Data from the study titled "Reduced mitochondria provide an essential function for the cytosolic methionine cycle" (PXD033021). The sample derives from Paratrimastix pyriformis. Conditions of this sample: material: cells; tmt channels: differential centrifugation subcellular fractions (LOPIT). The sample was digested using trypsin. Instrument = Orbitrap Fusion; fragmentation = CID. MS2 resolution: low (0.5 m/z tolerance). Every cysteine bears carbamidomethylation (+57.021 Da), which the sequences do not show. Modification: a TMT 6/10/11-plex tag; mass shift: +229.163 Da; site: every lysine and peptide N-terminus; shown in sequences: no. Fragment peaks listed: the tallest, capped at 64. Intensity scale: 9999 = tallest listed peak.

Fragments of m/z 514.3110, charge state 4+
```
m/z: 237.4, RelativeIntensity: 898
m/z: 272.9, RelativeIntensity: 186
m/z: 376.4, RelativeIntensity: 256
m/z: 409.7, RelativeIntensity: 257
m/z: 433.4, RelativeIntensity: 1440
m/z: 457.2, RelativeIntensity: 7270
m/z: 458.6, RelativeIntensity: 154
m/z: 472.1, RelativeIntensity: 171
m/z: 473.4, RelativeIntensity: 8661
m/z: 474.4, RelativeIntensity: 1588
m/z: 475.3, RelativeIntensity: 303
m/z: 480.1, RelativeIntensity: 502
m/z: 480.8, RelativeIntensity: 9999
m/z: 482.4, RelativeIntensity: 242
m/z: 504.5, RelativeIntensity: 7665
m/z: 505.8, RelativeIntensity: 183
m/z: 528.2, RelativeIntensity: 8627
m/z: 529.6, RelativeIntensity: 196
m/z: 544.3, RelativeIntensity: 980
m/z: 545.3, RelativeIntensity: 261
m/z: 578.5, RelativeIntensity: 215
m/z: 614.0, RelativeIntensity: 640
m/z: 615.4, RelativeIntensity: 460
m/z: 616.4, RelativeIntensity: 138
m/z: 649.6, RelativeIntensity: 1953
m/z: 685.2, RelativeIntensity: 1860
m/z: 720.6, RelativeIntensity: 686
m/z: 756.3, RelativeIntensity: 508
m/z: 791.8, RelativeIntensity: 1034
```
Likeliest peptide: KEEAAPAAAAAAAPK - 99%
Modified residues: only the fixed ones
Elemental formula: C83[13C]12H159N20[15N]3O26
Error: +0.4 ppm
Backbone bonds with an ion: 8 of 14
Protein: ERBB-3 BINDING PROTEIN 1 (PAPYR_8289, A0ABQ8UAZ9)
Observed mass: 2053.215 Da
Marked peaks: y2++ (237.4), y1+ (376.4), y2+ (473.4), y2+ isotope (474.4), y3+ (544.3), y3+ isotope (545.3), b7++ (578.5), b8++ (614.0), y4+ (615.4), y4+ isotope (616.4), b9++ (649.6), b10++ (685.2), b11++ (720.6), b12++ (756.3), b13++ (791.8)